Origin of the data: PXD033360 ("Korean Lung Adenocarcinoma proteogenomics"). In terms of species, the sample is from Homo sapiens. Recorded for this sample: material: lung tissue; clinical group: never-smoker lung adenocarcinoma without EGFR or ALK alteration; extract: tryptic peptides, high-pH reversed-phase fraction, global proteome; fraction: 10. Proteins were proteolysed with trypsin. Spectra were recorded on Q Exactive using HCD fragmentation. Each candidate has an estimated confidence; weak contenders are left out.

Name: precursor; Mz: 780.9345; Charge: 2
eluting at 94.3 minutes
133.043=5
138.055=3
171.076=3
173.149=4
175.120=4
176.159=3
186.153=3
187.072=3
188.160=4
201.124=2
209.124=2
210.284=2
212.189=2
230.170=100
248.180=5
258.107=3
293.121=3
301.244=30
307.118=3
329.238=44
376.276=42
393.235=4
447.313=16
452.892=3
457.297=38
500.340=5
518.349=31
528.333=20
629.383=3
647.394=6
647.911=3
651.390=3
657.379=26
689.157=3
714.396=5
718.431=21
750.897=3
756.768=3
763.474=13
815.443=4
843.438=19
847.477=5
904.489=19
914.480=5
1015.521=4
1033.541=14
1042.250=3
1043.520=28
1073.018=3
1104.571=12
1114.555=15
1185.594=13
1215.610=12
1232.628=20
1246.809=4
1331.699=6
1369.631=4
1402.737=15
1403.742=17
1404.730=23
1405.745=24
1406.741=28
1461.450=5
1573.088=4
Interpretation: [+229.1629]-VQAEGEAEAAK[+229.1629]
Conf.: secure, 99%
Competing matches: n/a
Modified residues: a TMT 6/10/11-plex tag on the N-terminus and a TMT 6/10/11-plex tag on K11; Molecular formula: C61[13C]8H115N15[15N]2O23; Backbone bonds with an ion: 10 of 10; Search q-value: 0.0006; Taxon: Homo sapiens; Specificity: one end was not made by the enzyme
Peak labels:
- cleaved tag, 230.170
- b1, 329.238
- y1, 376.276
- b2, 457.297
- y3, 518.349
- a1, 301.244
- b8, 1043.520
- b4, 657.379
- y5, 718.431
- b3, 528.333
- y10, 1232.628
- b6, 843.438
- y7, 904.489
- y2, 447.313
- b9, 1114.555
- y8, 1033.541
- b10, 1185.594
- y10-NH3, 1215.610
- y9, 1104.571
- y4, 647.394
- b7, 914.480
- b5, 714.396
- y6, 847.477
- a3, 500.340
- y8-H2O, 1015.521
- a6, 815.443
- y4-H2O, 629.383
- internal-EG, 187.072
- internal-AEG, 258.107